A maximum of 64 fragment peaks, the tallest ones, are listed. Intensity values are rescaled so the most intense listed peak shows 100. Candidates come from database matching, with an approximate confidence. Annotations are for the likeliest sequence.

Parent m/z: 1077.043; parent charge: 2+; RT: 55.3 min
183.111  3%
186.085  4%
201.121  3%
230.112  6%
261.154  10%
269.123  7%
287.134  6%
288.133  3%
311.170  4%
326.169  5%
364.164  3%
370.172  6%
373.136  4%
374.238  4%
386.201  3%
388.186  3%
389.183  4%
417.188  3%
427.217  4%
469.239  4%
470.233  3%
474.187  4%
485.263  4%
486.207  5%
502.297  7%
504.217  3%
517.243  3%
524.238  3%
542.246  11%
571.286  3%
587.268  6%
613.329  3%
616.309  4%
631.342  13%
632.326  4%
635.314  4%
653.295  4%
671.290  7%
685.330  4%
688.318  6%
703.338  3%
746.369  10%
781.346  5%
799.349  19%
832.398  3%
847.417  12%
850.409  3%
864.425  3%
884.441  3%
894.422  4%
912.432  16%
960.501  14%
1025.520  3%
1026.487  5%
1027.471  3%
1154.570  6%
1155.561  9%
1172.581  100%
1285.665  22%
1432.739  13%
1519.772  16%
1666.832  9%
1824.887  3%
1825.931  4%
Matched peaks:
261.154 y2 +NK
374.238 y3 +I
502.297 y4 +Q
631.342 y5 +E
746.369 y6 +D
847.417 y7 +T
960.501 y8 +L
1172.581 y10 +PD
1285.665 y11 +L
1432.739 y12 +F
1519.772 y13 +S
1666.832 y14 +F
884.441 y15++ +T
1824.887 y16 +G
201.121 b2 +VT
386.201 b4 +QG
485.263 y4-NH3
613.329 y5-H2O
1154.570 y10-H2O
1155.561 y10-NH3
183.111 b2-H2O
311.170 b3-H2O
469.239 b5-H2O
470.233 b5-NH3
616.309 b6-H2O
703.338 b7-H2O
850.409 b8-H2O
230.112 internal TQ
269.123 internal TQG-H2O
287.134 internal TQG
326.169 internal LPD
373.136 internal DEQ
427.217 internal PDLT
542.246 internal PDLTD
671.290 internal PDLTDE
Top hit: VTQGTFSFLPDLTDEQINK [0.99]
Modified residues: none | Formula: C96H149N23O33 | Calculated monoisotopic mass: 2152.0688 Da | Share of listed intensity explained: 71% | Backbone bonds with an ion: 15 of 18 | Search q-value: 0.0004 | Precursor neutral mass: 2152.071 Da

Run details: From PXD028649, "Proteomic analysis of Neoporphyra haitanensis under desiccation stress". The sample comes from Pyropia haitanensis. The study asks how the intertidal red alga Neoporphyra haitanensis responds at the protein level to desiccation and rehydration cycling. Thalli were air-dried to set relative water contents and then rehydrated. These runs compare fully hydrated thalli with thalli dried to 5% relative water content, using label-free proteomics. Conditions of this sample: material: thalli; treatment: desiccation to 5% relative water content. Protein digestion was performed with trypsin. The instrument in this experiment was Orbitrap Fusion Lumos; ions were fragmented by HCD.